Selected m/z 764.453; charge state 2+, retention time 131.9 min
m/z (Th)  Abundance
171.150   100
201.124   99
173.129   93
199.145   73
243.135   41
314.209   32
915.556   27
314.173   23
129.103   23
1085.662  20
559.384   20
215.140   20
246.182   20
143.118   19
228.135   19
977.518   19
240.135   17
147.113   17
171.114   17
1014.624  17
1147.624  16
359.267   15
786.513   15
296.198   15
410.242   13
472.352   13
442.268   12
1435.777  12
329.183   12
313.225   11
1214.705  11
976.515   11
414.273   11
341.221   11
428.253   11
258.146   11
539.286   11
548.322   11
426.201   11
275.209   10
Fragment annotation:
147.113	y1
246.182	y2
359.267	y3
472.352	y4
559.384	y5
786.513	y7
915.556	y8
1014.624	y9
1085.662	y10
1214.705	y11
201.124	b2
314.209	b3
129.103	y1-H2O
296.198	b3-H2O
173.129	a2
143.118	int AV-CO
171.114	int AV
215.140	int LE-CO
228.135	int NL
243.135	int LE
314.173	int LEA
428.253	int NLSL
Rank 1: SLLEAVENLSLIVK
How sure: near certain
Modifications: none | Chemical formula: C69H122N16O22 | Calculated mass: 1526.8920 Da | Matched intensity: 61% | Backbone bonds with an ion: 11 of 13 | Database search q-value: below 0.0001 | Species: Fusobacterium nucleatum | Measured neutral mass: 1526.891 Da

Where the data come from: The sample material stems from Fusobacterium nucleatum subsp. nucleatum ATCC 23726. Experimental condition: strain: ATCC 23726; material: cells; genome: NZ_CP028109.1. Proteolytic enzyme: trypsin. Fragmentation: HCD; instrument: Orbitrap Fusion.